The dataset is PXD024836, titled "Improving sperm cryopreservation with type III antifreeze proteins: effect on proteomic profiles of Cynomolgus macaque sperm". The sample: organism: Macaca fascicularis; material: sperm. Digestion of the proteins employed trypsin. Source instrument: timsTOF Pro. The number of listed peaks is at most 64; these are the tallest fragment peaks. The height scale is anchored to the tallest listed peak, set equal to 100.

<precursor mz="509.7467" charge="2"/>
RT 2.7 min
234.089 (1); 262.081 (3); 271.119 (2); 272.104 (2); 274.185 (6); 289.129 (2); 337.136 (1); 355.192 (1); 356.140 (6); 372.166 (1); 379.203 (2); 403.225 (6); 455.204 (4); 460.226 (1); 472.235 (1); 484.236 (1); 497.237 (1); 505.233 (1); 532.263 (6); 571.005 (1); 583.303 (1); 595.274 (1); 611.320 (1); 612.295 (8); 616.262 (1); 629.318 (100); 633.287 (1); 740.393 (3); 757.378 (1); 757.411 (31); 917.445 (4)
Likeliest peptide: TC(+57.02)KPEEVR (near certain)
Monoisotopic mass: 1017.4913 Da
Explained intensity: 90%
Bond coverage: 6 of 7
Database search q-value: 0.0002
Order not fixed by the main ion series: V7-R8
Annotation: {"a2": 234.09, "b2": 262.08, "y2": 274.19, "internal C(+57.02)K": 289.13, "internal KPE": 355.19, "internal PEE": 356.14, "b3-H2O": 372.17, "y6++": 379.20, "y3": 403.23, "internal KPEE": 484.24, "y4": 532.26, "y5-H2O": 611.32, "y5-NH3": 612.30, "b5": 616.26, "y5": 629.32, "y6-NH3": 740.39, "y6": 757.41, "y7": 917.45}